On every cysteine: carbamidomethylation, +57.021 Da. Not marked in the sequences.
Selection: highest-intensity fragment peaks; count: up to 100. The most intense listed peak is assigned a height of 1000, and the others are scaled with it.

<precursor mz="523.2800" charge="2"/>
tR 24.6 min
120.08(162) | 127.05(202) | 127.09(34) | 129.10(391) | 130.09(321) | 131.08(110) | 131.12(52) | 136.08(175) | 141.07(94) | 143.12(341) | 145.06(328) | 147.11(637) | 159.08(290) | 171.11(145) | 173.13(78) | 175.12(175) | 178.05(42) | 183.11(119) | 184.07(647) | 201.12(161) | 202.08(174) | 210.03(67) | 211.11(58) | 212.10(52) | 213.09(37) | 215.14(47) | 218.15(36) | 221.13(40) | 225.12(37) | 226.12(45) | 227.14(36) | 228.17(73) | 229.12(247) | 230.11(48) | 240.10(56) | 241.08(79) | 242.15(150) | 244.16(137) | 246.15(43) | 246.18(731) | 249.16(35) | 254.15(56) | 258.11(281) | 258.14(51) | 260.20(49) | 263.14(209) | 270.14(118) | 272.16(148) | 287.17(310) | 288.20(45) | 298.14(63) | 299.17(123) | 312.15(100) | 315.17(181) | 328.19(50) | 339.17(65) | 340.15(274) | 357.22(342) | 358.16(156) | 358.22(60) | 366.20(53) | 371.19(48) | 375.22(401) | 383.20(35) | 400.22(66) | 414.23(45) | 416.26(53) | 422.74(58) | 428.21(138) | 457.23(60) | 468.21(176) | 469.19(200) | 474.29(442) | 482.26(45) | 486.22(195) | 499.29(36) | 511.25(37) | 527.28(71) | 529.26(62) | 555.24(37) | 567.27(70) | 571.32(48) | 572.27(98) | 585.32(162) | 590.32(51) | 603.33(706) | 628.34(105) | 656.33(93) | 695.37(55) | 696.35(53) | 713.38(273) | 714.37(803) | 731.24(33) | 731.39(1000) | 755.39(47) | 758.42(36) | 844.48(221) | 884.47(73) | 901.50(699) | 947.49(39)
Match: (+43.01)-TGLQEVEVK
How sure: 90%
Runners-up: none close
Theoretical neutral mass: 1044.5451 Da
Mass error: +0.3 ppm
Explained intensity: 70%
Bonds covered: 8 of 8
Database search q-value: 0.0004
Source protein: Complement C3 (C3, P01024)
Residues: 905-913
Protein's organism: Homo sapiens
Neutral mass: 1044.545 Da
Order not shown by the fragments: none
Interpreted peaks: y1 147.11, y2 246.18, y3 375.22, y4 474.29, y5 603.33, y6 731.39, y6^2 366.20, y7 844.48, y7^2 422.74, y8 901.50, b1 145.06, b2 202.08, b3 315.17, b5 572.27, y1-18 129.10, y1-17 130.09, y2-18 228.17, y5-18 585.32, y6-18 713.38, y6-17 714.37, y7-17^2 414.23, y8-17 884.47, b2-18 184.07, b5-17 555.24, a3 287.17, GL-28 internal 143.12, GL internal 171.11, EV-28 internal 201.12, EV-18 internal 211.11, EV internal 229.12, QE-28 internal 230.11, QE-18 internal 240.10, LQ internal 242.15, QE internal 258.11, GLQ internal 299.17, VEV internal 328.19, EVE-18 internal 340.15, EVE internal 358.16, LQE internal 371.19, GLQE internal 428.21, EVEV internal 457.23, QEVE internal 486.22

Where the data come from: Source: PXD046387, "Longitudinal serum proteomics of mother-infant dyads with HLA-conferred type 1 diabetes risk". Organism(s): Homo sapiens. Protein cleavage by trypsin. Setup: Q Exactive HF, HCD.